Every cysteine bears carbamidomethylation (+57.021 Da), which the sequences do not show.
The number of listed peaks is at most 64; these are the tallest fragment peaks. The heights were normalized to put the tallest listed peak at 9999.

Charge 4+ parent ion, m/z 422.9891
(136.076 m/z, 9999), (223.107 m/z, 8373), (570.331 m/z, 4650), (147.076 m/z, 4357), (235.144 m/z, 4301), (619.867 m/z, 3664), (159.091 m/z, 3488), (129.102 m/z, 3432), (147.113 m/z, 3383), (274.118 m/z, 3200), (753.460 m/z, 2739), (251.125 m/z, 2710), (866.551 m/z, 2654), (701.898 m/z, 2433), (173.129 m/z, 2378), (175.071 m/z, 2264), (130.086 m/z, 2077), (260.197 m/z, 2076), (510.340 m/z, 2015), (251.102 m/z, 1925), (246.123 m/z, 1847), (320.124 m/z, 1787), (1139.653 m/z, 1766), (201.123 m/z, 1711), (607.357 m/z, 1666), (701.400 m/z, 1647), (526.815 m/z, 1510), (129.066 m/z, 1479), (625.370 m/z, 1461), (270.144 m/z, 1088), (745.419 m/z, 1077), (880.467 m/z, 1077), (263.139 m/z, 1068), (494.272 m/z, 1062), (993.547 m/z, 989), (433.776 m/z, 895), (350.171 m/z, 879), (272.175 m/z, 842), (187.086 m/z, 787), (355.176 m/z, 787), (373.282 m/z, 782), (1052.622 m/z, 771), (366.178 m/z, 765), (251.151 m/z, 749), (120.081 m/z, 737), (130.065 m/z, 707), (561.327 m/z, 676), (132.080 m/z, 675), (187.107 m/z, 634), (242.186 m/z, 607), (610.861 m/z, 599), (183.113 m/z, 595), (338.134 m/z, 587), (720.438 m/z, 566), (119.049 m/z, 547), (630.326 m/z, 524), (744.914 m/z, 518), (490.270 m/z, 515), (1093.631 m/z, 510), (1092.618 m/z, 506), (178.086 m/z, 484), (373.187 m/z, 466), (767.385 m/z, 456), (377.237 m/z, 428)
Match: ISSYVSWIKDHLIK, confident
PTMs: none | Error: -1.4 ppm | Explained intensity: 86% | Backbone bonds with an ion: 12 of 13 | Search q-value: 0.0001 | Protein: E3 ubiquitin-protein ligase UBR4 (Ubr4, A2AN08) | Species: Mus musculus | Observed mass: 1687.927 Da
Interpreted peaks: 129.102 = y1-H2O; 130.086 = y1-NH3; 136.076 = immonium Y; 147.076 = int SS-CO; 147.113 = y1; 159.091 = immonium W; 173.129 = a2; 175.071 = int SS; 183.113 = b2-H2O; 187.107 = int VS; 201.123 = b2; 223.107 = int SY-CO; 235.144 = int YV-CO; 242.186 = y2-H2O; 246.123 = int SW-CO; 251.102 = int SY; 251.151 = int HL; 260.197 = y2; 263.139 = int YV; 270.144 = b3-H2O; 274.118 = int SW; 320.124 = int SSY-H2O; 338.134 = int SSY; 350.171 = int SYV; 355.176 = int VSW-H2O; 366.178 = int DHL; 373.187 = int VSW; 373.282 = y3; 377.237 = y6++; 433.776 = y7++; 494.272 = int IKDH; 510.340 = y4; 526.815 = y8++; 561.327 = y9-H2O++; 570.331 = y9++; 607.357 = y5-H2O; 610.861 = y10-H2O++; 619.867 = y10++; 625.370 = y5; 701.400 = y11++; 701.898 = y11++ 13C; 744.914 = y12++; 753.460 = y6; 866.551 = y7; 1052.622 = y8; 1139.653 = y9

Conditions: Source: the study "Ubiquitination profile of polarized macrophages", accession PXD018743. Source species: Mus musculus. Experimental condition: material: macrophages; treatment: interleukin-4; extract: K-ε-GG ubiquitin remnant peptide enrichment. Peptides were produced with trypsin as the protease. The peptide ions were fragmented by HCD; the mass spectrometer was Q Exactive.